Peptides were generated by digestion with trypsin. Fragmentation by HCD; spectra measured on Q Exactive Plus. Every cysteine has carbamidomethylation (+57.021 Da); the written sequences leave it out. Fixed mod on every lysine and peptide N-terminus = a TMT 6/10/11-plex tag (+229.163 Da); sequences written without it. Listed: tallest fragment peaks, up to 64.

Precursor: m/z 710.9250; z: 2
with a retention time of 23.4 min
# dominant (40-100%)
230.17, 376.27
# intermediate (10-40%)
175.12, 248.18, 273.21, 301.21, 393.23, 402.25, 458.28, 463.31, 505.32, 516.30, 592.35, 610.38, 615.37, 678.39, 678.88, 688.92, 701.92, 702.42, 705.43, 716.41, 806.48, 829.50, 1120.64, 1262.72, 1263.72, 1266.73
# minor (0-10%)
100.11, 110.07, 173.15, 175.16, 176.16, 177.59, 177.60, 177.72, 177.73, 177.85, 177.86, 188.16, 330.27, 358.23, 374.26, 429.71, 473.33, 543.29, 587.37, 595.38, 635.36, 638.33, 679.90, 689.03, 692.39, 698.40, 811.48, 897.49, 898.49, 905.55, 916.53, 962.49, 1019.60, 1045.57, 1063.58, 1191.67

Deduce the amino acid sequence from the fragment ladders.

The precursor m/z of 710.9250 at charge 2+ translates to a neutral mass of 1419.835 Da.

y ions: C-terminus first, starting mass water plus a proton (19.018):
y1 376.27: +357.25 = K(+229.16)
y2 505.32: +129.05 = E
y3 592.35: +87.03 = S
y4 705.43: +113.08 = L/I
y5 806.48: +101.05 = T
y6 905.55: +99.07 = V
y7 1019.60: +114.05 = N
y8 1120.64: +101.04 = T
From the final y ion to the whole peptide (MH+): 300.20 = A with the terminal +229.16

b ladder, read from the N-terminal end, beginning with a proton (1.007):
b1 301.21: +300.20 = A with the terminal +229.16
b2 402.25: +101.04 = T
b3 516.30: +114.05 = N
b4 615.37: +99.07 = V
b5 716.41: +101.04 = T
b6 829.50: +113.09 = L/I
b7 916.53: +87.03 = S
b8 1045.57: +129.04 = E
The gap from the last b ion to the whole peptide (MH+, less water) is 357.26, which corresponds to K(+229.16)

Match = ATNVTISEK, mass (calc.) = 1419.834 Da. Telling L from I takes more than these masses.

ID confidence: very strong, 99%
Fragment ions: 230.17 whole tag, 376.27 y1, 301.21 b1, 702.42 p-NH3++, 592.35 y3, 806.48 y5, 701.92 p-H2O++, 615.37 b4, 516.30 b3, 716.41 b5, 273.21 a1, 505.32 y2, 1120.64 y8, 402.25 b2, 829.50 b6, 705.43 y4, 587.37 a4, 1045.57 b8, 1019.60 y7, 905.55 y6, 916.53 b7, 374.26 a2, 811.48 b6-H2O, 698.40 b5-H2O